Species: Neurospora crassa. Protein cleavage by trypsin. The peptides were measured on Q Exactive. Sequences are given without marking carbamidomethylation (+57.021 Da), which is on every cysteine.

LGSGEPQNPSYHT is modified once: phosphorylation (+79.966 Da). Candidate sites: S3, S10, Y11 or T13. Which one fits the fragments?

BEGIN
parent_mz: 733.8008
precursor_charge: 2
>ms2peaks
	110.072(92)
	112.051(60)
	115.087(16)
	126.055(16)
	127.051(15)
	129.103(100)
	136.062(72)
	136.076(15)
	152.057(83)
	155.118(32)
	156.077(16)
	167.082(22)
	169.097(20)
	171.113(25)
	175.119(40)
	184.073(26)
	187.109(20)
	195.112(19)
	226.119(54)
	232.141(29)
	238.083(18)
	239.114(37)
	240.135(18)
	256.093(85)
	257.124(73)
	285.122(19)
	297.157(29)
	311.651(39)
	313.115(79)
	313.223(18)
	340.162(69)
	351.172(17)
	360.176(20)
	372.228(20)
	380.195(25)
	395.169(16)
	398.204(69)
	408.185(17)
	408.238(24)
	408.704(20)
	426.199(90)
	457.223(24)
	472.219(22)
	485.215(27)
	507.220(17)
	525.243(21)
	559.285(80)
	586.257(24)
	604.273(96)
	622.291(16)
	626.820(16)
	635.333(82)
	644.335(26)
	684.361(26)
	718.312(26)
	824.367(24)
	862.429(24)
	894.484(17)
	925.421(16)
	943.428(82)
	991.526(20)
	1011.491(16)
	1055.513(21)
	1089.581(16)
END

The modified residue is S3: LGS(ph)GEPQNPSYHT. The signal assigned to y5 at 604.273, y6 at 718.312 and y8 at 943.428 is compatible with S3 and not with S10. What is seen for y5 at 604.273, y6 at 718.312 and y8 at 943.428 fits S3 and does not fit Y11. The ions y2 at 257.124, y5 at 604.273 and y8 at 943.428 fit S3 and not T13.

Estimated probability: 99%
What each peak is: 110.072 immonium H, 136.076 immonium Y, 171.113 b2, 239.114 y2-18, 240.135 b3-98, 257.124 y2, 297.157 b4-98, 340.162 internal PQN, 426.199 b5-98, 472.219 y8^2, 485.215 internal PSYH, 507.220 y4, 586.257 y5-18, 604.273 y5, 718.312 y6, 925.421 y8-18, 943.428 y8